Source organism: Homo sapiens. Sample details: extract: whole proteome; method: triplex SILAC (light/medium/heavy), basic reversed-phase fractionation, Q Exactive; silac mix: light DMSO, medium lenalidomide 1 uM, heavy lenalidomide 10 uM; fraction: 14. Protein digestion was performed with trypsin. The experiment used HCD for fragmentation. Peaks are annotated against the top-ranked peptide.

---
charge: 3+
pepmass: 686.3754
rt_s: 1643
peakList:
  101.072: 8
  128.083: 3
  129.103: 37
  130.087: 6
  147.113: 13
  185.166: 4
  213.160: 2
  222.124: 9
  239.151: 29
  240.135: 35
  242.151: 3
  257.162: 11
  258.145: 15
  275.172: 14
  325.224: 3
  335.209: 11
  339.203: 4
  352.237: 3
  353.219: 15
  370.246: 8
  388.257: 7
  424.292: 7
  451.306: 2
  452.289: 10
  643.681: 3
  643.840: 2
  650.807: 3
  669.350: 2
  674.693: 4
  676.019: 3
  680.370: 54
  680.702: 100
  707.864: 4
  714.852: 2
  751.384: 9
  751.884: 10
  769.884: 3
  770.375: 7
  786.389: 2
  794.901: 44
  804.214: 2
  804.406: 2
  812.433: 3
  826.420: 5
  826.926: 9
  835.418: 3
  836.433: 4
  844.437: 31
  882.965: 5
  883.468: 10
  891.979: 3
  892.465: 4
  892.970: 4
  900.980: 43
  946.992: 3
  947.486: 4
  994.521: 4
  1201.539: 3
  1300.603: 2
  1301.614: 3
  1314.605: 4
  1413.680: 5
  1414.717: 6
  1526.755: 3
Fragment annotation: 101.072 a1, 129.103 y1-18, 130.087 y1-17, 147.113 y1, 185.166 internal-LV-28, 213.160 internal-LV, 239.151 b2-18, 240.135 b2-17, 242.151 internal-QL, 257.162 b2, 258.145 y2-17, 275.172 y2, 352.237 b3-18, 353.219 b3-17, 370.246 b3, 388.257 y3, 451.306 b4-18, 452.289 b4-17, 643.840 y10(2+), 680.370 prec-18(3+), 680.702 prec-17(3+), 707.864 y11(2+), 714.852 b12(2+), 751.384 y12(2+), 751.884 y12(2+) M+1, 769.884 b13-18(2+), 770.375 b13-17(2+), 786.389 y13-17(2+), 794.901 y13(2+), 826.420 b14-18(2+), 826.926 b14-17(2+), 844.437 y14(2+), 882.965 b15-18(2+), 883.468 b15-18(2+) M+1, 891.979 b15(2+), 892.465 y15-17(2+), 892.970 y15-17(2+) M+1, 900.980 y15(2+), 946.992 b16-18(2+), 947.486 b16-17(2+)
Top candidate: QKLVSSQEQDREQLIQK 99%
Precursor mass error: +6.4 ppm | Matched intensity: 86% | Protein's organism: Homo sapiens | Measured neutral mass: 2056.104 Da | Residues whose order the peaks leave open: Q1-K2, E8-E12, Q13-L14